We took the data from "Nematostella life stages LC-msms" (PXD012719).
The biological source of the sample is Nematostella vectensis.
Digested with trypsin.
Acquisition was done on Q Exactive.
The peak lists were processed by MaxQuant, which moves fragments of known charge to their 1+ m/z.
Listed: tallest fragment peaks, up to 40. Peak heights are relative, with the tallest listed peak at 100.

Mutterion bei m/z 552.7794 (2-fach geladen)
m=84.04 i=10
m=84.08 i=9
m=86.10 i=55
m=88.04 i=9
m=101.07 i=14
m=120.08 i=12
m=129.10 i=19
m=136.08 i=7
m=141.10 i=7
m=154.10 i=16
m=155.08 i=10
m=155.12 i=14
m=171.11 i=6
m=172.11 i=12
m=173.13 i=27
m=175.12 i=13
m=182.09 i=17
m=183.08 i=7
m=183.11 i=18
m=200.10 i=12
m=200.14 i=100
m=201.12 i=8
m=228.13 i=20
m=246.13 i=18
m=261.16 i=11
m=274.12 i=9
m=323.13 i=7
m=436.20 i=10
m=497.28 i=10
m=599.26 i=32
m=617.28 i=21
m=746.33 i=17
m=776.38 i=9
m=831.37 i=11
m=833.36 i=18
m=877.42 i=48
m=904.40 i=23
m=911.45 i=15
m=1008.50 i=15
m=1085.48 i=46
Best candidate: NITDEASINK
Posterior probability: 90%
PTMs: none | Share of listed intensity explained: 39% | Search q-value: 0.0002 | Protein's organism: Nematostella vectensis | Observed mass: 1103.544 Da | Order taken from the database: N1-I2, D4-I8, N9-K10
Peak assignments:
m/z 84.04: E-H2O immonium
m/z 84.08: K-NH3 immonium
m/z 86.10: L/I immonium
m/z 88.04: D immonium
m/z 129.10: y1-H2O
m/z 200.14: a2
m/z 228.13: b2
m/z 261.16: y2
m/z 776.38: y7
m/z 877.42: y8